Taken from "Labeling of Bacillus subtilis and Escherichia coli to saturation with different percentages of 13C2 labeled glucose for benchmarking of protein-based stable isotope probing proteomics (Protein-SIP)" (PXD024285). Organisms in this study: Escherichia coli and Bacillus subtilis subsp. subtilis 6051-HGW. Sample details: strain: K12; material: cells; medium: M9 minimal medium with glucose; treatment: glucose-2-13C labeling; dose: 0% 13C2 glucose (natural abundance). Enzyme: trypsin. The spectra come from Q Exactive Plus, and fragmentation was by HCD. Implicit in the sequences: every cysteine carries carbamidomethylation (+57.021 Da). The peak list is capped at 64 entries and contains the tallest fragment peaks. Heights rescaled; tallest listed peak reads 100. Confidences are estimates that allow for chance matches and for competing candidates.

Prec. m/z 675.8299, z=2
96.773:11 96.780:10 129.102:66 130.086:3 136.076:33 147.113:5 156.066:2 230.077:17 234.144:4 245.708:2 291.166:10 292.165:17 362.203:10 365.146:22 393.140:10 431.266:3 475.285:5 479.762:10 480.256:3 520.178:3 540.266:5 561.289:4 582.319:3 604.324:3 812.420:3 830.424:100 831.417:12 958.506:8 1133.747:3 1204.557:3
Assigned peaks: y1 +K at 147.113 | y2 +S at 234.144 | y3 +G at 291.166 | y4 +A at 362.203 | y5 +I at 475.285 | y6 +E at 604.324 | y8 +PE at 830.424 | y9 +K at 958.506 | y9++ at 479.762 | y10++ +Y at 561.289 | b3 +GGD at 230.077 | b4 +Y at 393.140 | b12 at 1204.557 | y1-H2O at 129.102 | y1-NH3 at 130.086 | y8-H2O at 812.420 | a4 at 365.146 | internal-YK at 292.165 | internal-PEEIA at 540.266 | Imm-Y at 136.076
Interpretation: GGDYKPEEIAGSK
Est. probability: 99%
Could also be: n/a
Mods: none
Calculated mass: 1349.6463 Da
Explained intensity: 86%
Bond coverage: 9 of 12
Protein: Bifunctional protein HldE (hldE, Q7AAQ7)
Position in protein: 432-444